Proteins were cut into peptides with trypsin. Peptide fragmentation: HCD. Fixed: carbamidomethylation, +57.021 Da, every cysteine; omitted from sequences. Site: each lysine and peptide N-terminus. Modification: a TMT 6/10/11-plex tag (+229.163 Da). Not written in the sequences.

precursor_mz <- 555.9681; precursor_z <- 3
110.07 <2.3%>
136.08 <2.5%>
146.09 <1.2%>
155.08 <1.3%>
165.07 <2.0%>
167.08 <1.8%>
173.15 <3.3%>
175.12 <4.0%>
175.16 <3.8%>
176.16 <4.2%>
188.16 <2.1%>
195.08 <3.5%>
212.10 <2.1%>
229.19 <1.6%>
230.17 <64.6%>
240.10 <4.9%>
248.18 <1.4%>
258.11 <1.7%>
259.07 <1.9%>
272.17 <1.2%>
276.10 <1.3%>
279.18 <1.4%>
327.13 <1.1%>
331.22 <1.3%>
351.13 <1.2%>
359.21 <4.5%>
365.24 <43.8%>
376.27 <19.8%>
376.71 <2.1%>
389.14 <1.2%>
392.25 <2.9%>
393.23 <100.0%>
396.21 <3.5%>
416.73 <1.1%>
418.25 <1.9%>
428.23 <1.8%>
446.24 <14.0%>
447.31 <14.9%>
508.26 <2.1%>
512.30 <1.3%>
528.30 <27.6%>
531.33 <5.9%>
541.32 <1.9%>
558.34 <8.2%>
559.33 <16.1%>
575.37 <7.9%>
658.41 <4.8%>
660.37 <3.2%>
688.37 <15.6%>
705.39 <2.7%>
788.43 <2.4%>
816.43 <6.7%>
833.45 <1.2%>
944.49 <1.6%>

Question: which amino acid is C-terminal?
Residue: lysine (K).

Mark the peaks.
376.27: y1, 447.31: y2, 575.37: y3, 359.21: b1, 446.24: b2, 559.33: b3, 688.37: b4, 816.43: b5, 944.49: b6, 558.34: y3-NH3, 658.41: y4-CH4SO, 428.23: b2-H2O, 541.32: b3-H2O, 331.22: a1, 418.25: a2, 531.33: a3, 660.37: a4, 788.43: a5, 230.17: tag ion

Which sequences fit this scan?
ESIEQQM[Oxidation]QAK
How sure: firm